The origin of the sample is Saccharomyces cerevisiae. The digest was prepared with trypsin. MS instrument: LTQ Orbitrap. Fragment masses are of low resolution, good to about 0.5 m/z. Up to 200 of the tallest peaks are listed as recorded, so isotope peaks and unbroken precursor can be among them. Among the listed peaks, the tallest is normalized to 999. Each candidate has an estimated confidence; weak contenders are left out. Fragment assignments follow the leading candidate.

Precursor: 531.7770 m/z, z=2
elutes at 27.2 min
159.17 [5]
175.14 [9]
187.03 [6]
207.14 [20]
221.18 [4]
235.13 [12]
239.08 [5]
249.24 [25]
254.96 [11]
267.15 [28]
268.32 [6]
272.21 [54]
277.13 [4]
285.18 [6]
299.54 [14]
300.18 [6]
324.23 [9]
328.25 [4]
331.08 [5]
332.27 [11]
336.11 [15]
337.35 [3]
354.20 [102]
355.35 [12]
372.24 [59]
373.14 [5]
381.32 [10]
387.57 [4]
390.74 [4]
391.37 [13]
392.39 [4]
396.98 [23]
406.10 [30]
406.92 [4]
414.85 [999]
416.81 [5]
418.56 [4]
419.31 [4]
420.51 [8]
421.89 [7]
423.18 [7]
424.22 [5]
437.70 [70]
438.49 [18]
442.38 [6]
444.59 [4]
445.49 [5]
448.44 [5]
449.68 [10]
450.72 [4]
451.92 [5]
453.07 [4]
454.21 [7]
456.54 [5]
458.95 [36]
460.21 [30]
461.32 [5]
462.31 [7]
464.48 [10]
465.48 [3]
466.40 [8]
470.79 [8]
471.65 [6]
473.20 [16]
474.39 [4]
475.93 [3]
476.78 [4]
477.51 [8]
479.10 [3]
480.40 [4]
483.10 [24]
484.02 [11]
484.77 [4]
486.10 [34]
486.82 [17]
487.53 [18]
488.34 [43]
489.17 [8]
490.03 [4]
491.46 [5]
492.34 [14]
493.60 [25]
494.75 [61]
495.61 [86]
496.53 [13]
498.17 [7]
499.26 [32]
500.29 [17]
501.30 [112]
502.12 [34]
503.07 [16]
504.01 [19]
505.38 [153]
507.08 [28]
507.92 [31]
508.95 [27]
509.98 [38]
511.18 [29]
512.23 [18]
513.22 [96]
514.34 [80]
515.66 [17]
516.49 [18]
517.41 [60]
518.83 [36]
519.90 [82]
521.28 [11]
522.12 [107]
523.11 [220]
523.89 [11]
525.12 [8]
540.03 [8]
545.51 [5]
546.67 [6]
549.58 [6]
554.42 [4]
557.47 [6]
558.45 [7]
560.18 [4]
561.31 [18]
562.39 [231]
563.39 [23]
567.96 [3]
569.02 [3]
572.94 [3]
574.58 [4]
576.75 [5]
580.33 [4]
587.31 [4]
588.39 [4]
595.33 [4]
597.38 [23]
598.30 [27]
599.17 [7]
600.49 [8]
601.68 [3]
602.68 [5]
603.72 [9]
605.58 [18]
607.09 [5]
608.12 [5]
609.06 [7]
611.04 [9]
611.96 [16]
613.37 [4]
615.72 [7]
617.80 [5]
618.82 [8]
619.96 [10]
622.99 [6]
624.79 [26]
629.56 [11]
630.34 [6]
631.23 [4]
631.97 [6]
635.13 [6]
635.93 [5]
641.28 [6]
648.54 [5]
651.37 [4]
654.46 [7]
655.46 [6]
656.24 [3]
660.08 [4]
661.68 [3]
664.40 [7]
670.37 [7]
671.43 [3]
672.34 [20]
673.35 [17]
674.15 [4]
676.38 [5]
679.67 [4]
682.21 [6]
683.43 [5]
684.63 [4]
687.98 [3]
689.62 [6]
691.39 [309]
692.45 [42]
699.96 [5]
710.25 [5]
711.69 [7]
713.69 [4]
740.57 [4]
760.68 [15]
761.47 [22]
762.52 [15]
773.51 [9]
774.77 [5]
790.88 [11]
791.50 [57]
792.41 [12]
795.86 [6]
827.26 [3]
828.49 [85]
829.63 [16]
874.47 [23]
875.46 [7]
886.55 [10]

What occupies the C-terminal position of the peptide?
It is arginine (R).

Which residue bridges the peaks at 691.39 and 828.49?
Spacing 137.10 -> histidine (H), residue mass 137.06.

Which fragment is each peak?
y4 at 505.38 | y5 +G at 562.39 | y6 +E at 691.39 | y7 +H at 828.49 | y7++ at 414.85 | b3 +SFH at 372.24 | b4 +E at 501.30 | b3-H2O at 354.20 | p-H2O++ at 523.11 | b3-H2O isotope at 355.35 | b3 isotope at 373.14 | b4 isotope at 502.12 | y5 isotope at 563.39 | y6 isotope at 692.45 | y7 isotope at 829.63

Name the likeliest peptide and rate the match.
1. SFHEGNLPR(+6) (high)

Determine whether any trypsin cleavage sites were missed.
None were missed.

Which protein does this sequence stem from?
Protein phosphatase 2C homolog 2 (PTC2, P39966), residues 86 to 94.

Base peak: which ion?
What appears at m/z 414.85 is y7++, namely the last 7 residues (HEGNLPR), charge 2+.